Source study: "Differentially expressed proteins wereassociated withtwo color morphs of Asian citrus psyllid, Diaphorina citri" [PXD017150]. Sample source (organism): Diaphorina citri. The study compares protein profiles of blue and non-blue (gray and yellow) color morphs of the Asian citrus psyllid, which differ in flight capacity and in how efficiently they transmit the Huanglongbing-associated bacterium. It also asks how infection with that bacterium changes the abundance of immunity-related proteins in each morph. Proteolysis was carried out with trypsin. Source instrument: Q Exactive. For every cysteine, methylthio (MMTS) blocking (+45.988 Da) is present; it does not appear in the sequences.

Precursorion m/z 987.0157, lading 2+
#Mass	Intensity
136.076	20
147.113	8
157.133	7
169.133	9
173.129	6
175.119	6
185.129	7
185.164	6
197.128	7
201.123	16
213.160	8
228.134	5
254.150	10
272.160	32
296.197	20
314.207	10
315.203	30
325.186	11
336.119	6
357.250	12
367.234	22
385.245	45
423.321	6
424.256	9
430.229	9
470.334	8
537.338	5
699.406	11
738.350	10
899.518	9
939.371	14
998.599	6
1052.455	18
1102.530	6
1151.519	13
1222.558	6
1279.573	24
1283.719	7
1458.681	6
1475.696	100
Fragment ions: y1+ at 147.11, y9+ at 939.37, y10+ at 1052.46, y11+ at 1151.52, y12+ at 1222.56, y13+ at 1279.57, y15+ at 1475.70, y15++ at 738.35, b2+ at 201.12, b3+ at 314.21, b4+ at 385.25, y15-NH3+ at 1458.68, b3-H2O+ at 296.20, b4-H2O+ at 367.23, a2+ at 173.13, a4+ at 357.25, int LA-CO at 157.13, int PV-CO at 169.13, int LA at 185.13, int VI-CO at 185.16, int PV at 197.13, int VI at 213.16, int IN at 228.13, int PVG at 254.15, int SLA at 272.16, int PVGA at 325.19, int PVGAV at 424.26, int PVGAVI at 537.34
Candidates:
#1 ISLALPVGAVINCADNTGAK (confident)
PTMs: only the fixed ones
Mass error: +2.4 ppm
Explained intensity: 78%
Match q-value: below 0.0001
Residues whose order the peaks leave open: I1-S2, P6-V7, N12-A19